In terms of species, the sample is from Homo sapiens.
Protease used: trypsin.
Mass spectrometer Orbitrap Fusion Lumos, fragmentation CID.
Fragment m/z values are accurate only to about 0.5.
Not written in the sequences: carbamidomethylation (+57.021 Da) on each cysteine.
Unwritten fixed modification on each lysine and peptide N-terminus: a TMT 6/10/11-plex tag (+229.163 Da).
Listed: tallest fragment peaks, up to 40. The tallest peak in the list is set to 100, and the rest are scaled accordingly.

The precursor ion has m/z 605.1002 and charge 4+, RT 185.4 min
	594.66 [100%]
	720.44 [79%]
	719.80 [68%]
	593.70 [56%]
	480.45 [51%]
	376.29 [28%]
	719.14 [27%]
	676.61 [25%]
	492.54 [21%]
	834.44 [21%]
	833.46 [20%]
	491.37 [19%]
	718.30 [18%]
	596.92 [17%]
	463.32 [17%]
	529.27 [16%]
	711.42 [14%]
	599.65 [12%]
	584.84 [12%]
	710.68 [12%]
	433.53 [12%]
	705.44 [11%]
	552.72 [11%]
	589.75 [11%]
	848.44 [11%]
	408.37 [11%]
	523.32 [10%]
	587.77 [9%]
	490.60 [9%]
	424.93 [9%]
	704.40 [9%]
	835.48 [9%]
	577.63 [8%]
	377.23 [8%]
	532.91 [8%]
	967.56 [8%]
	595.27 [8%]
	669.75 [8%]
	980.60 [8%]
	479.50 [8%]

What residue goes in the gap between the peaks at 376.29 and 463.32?
The peaks are 87.03 apart, matching serine (S) with residue mass 87.03.

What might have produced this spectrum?
1) LFITEFPKPEFM[Oxidation]SK, probability 0.98

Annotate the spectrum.
376.29 = y1 | 377.23 = y1 isotope | 463.32 = y2 | 492.54 = y6++ | 529.27 = y9+++ | 704.40 = b4 | 718.30 = b8++ | 719.80 = y8++ | 833.46 = b5 | 980.60 = b6

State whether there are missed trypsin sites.
The peptide contains none.

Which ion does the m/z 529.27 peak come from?
The ion observed at m/z 529.27 is y9+++. It represents the last 9 residues (FPKPEFMSK), charge 3+.

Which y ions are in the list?
y1, y2, y6, y8 and y9.

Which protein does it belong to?
5'-AMP-activated protein kinase subunit gamma-1 (PRKAG1, P54619), residues 178 to 191.